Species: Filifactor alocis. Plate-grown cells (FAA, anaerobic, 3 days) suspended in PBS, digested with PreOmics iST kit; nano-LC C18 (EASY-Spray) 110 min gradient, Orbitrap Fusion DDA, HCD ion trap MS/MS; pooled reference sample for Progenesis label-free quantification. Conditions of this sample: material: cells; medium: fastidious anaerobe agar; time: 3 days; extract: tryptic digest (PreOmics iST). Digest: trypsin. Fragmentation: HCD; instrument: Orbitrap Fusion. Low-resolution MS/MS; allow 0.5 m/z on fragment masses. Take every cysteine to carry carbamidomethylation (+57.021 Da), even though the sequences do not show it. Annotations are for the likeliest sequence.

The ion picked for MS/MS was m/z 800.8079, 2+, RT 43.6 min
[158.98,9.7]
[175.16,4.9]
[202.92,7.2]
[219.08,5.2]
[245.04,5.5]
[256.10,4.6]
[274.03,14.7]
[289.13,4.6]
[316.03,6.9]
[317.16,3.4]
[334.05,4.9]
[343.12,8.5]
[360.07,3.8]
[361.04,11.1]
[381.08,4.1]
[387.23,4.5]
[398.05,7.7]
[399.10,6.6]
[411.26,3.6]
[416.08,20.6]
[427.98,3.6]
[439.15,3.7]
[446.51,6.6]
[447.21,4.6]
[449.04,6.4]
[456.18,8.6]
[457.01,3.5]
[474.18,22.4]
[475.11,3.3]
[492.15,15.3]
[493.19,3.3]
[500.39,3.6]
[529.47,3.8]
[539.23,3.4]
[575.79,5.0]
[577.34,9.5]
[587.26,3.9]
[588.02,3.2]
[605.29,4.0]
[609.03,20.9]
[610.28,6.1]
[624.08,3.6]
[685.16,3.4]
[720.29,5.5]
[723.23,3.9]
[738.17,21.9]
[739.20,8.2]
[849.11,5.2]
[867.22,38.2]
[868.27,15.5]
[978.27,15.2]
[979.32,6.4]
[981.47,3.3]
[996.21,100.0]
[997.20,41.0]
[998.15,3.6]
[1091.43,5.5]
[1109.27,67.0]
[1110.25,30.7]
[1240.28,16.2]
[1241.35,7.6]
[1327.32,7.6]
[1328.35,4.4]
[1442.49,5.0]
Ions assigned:
175.16,y1 +R
289.13,y2 +N
449.04,y3 +C
609.03,y4 +C
738.17,y5 +E
867.22,y6 +E
996.21,y7 +E
1109.27,y8 +I
1240.28,y9 +M
1327.32,y10 +S
1442.49,y11 +D
158.98,b2 +SA
274.03,b3 +D
361.04,b4 +S
492.15,b5 +M
605.29,b6 +I
720.29,y5-H2O
849.11,y6-H2O
978.27,y7-H2O
1091.43,y8-H2O
256.10,b3-H2O
343.12,b4-H2O
474.18,b5-H2O
587.26,b6-H2O
475.11,b5-H2O 13C
493.19,b5 13C
739.20,y5 13C
868.27,y6 13C
997.20,y7 13C
1110.25,y8 13C
1241.35,y9 13C
1328.35,y10 13C
Proposed sequence: SADSMIEEECCNR (99%)
Theoretical neutral mass: 1599.5963 Da | Mass error: +3.1 ppm | Share of listed intensity explained: 75% | Bond coverage: 11 of 12 | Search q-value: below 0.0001 | From protein: Tetratricopeptide repeat protein (HMPREF0389_01253, D6GT16) | Protein positions: 76-88 | Protein's organism: Filifactor alocis | Stretches of unproven order: S1-A2